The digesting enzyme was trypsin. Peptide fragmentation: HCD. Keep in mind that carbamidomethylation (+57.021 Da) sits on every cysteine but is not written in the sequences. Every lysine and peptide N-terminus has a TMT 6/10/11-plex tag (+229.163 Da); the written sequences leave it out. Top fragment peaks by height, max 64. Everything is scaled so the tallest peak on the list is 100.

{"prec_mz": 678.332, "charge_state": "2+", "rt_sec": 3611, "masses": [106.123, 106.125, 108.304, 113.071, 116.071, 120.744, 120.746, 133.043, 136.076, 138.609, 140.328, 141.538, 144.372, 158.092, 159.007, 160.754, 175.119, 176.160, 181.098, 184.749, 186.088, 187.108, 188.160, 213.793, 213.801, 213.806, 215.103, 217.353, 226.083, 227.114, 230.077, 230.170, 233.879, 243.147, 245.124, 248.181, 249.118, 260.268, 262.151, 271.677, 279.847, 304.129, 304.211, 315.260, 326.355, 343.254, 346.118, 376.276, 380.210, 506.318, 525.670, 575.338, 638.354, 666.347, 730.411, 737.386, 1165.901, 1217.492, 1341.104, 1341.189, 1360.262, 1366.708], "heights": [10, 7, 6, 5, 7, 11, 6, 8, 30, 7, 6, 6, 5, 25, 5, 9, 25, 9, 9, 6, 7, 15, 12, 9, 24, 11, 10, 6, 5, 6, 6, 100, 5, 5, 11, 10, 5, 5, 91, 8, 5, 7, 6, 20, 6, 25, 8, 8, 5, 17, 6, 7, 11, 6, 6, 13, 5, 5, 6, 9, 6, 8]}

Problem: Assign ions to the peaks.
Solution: y1 at 175.119; y2 at 262.151; b1 at 343.254; b2 at 506.318; b3 at 666.347; b4 at 737.386; y1-NH3 at 158.092; y2-NH3 at 245.124; a1 at 315.260; a3 at 638.354; CAN internal at 346.118; immonium C(cam) at 133.043; immonium Y at 136.076; tag ion at 230.170

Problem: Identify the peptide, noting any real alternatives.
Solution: LYCANAGDSR
Confidence: high
Runners-up: none

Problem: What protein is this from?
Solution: protein-serine/threonine phosphatase (Cg17746, Q9VZS1), residues 128 to 137 (not unique: other genes encoding it, 1).

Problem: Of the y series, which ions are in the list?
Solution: y1 and y2.

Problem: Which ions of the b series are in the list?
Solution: b1, b2, b3 and b4.